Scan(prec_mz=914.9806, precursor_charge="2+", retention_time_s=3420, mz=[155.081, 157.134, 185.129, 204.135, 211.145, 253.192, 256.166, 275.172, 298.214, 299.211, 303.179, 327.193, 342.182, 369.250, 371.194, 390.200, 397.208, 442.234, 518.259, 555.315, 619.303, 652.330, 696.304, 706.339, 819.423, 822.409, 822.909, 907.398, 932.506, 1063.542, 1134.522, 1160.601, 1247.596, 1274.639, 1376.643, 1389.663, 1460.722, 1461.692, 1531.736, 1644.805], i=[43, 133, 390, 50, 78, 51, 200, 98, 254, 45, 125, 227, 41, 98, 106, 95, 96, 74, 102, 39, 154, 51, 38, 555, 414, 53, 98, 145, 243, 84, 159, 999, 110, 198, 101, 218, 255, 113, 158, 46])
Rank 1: LAIAADNPMLLSTQDAGK
Confidence: very high
Elemental formula: C78H133N21O27S
Calculated mass: 1827.9400 Da
Precursor error: +3.6 ppm
Intensity explained: 77%
Protein: PepS, aminopeptidase (pepS, Q57AB6)
Location: 106-123
Organism: Brucella abortus
Neutral mass: 1827.947 Da
Peak labels: 157.134 a2; 185.129 b2; 204.135 y2; 256.166 int(AIA); 275.172 y3; 298.214 b3; 342.182 int(PML); 369.250 b4; 371.194 int(IAAD); 390.200 y4; 518.259 y5; 555.315 b6; 619.303 y6; 652.330 b7-NH3; 706.339 y7; 819.423 y8; 822.909 y16 2+; 932.506 y9; 1063.542 y10; 1160.601 y11; 1274.639 y12; 1389.663 y13; 1460.722 y14; 1531.736 y15

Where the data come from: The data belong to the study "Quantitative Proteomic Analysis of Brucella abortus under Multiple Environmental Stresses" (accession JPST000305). Origin (species): Brucella abortus. Experimental condition: strain: 104-M; material: cells. Protein digestion was performed with trypsin. Acquisition was done on Q Exactive.